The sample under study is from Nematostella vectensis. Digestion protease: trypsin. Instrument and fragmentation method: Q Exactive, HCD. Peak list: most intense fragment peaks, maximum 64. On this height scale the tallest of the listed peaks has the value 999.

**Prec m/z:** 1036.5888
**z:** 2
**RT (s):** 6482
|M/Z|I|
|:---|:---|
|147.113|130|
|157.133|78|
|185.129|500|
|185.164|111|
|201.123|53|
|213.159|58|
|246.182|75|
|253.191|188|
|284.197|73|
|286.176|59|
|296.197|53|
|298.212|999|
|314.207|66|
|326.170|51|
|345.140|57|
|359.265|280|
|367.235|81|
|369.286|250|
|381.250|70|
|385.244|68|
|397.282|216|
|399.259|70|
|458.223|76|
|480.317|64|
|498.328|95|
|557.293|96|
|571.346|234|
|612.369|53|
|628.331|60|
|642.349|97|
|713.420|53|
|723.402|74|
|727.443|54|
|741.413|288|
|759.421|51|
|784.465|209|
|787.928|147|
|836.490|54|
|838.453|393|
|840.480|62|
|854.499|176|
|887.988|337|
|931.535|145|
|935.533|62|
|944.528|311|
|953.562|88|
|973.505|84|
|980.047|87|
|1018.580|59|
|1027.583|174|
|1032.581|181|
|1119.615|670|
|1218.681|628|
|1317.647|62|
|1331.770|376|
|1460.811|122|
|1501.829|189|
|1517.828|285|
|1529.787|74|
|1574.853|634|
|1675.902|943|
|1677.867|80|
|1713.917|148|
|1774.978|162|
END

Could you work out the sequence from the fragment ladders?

The neutral mass calculated from the precursor m/z 1036.5888 and charge 2+ is 2071.163 Da.

From a start of water plus a proton (19.018), the y ions read from the C-terminal end:
y1 147.113: +128.095 = K
y2 246.182: +99.069 = V
y3 359.265: +113.083 = L/I
y5 571.346: +212.081 = possibly D + P (order not shown)
y6 727.443: +156.097 = R
y7 784.465: +57.022 = G
y8 931.535: +147.070 = F
y9 1032.581: +101.046 = T
y10 1119.615: +87.034 = S
y11 1218.681: +99.066 = V
y12 1331.770: +113.089 = L/I
y13 1460.811: +129.041 = E
y14 1517.828: +57.017 = G
y15 1574.853: +57.025 = G
y16 1675.902: +101.049 = T
y17 1774.978: +99.076 = V
Beyond the last y ion, up to the whole peptide (MH+): 297.19 = a gap of unknown composition

b-ion series, N-terminus onward, starting at 1.007 (a proton):
b2 185.129: +184.122 = possibly A + L/I (order not shown)
b3 298.212: +113.083 = L/I
b4 397.282: +99.070 = V
b5 498.328: +101.046 = T
b? 612.369: +114.041 = tentatively N, or G + G
b? 741.413: +129.044 = E
b? 854.499: +113.086 = L/I
b? 953.562: +99.063 = V
b? 1501.829: +548.267 = a gap of unknown composition
b? 1713.917: +212.088 = possibly D + P (order not shown)
Interval from the last b ion to the full peptide (MH+ less H2O): 340.24 = a gap of unknown composition

Putting the steps together: (184.122 Da)LVTGGELVSTFGR(212.088 Da)LVK. This is not a full sequence. Mass does not tell L from I, so L stands for either.

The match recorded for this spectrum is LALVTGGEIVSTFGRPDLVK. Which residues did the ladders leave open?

The gap of 184.122 is LA, calculated 184.121.
The gap of 212.088 is PD, calculated 212.080.
Whole peptide: calculated 2071.168 Da, measured 2071.163.

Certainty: almost certain, 99%
Explained peaks:
y1 147.113
y2 246.182
y3 359.265
y5 571.346
y6 727.443
y7 784.465
y8 931.535
y9 1032.581
y10 1119.615
y11 1218.681
y12 1331.770
y13 1460.811
y14 1517.828
y14^2 759.421
y15 1574.853
y15^2 787.928
y16 1675.902
y16^2 838.453
y17 1774.978
y17^2 887.988
y18^2 944.528
y19^2 980.047
b2 185.129
b3 298.212
b4 397.282
b5 498.328
b7 612.369
b8 741.413
b9 854.499
b10 953.562
b15 1501.829
b17 1713.917
y18-H2O^2 935.533
b5-H2O 480.317
b8-H2O 723.402
b9-H2O 836.490
a2 157.133
a4 369.286
a8 713.420
precursor-H2O^2 1027.583
int LV-CO 185.164
int VT 201.123
int LV 213.159
int ALV 284.197
int LVT-H2O 296.197
int LVT 314.207
int PDL 326.170
int TGGE 345.140
int ALVT 385.244